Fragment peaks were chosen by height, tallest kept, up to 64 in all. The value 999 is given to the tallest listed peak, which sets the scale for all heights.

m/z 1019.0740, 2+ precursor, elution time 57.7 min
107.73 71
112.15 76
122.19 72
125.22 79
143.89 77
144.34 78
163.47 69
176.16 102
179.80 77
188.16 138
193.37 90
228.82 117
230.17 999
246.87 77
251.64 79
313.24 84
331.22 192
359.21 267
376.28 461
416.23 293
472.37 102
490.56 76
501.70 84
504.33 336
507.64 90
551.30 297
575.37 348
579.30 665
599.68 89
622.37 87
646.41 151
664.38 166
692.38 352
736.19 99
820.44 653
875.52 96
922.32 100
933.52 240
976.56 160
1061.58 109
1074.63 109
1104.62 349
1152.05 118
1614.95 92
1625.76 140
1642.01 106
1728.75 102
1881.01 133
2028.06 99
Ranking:
1. [TMT6plex]-EGYLQIGATTQAAQK[TMT6plex] (prob. 99%)
Modifications: a TMT 6/10/11-plex tag on the N-terminus and a TMT 6/10/11-plex tag on K15
Chemical formula: C84[13C]8H151N21[15N]2O28
Precursor error: +1.3 ppm
Bond coverage: 12 of 14
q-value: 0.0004
Measured neutral mass: 2036.133 Da
Order taken from the database: G7-A8, T10-Q11
Fragment annotation:
  230.17 cleaved tag
  579.30 b3
  820.44 b5
  376.28 y1
  692.38 b4
  1104.62 y9
  575.37 y3
  504.33 y2
  551.30 a3
  416.23 b2
  359.21 b1
  933.52 b6
  331.22 a1
  664.38 y11-H2O 2+
  976.56 y7
  646.41 y4
  1061.58 b8
  875.52 y6

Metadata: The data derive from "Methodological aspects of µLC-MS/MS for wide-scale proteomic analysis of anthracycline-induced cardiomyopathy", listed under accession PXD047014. The biological source of the sample is Oryctolagus cuniculus. Experimental condition: strain: New Zealand White; material: left ventricular myocardium; tmt channels: daunorubicin-treated and saline control, 3 animals each. Proteolysis was carried out with trypsin. These are HCD spectra acquired on Q Exactive.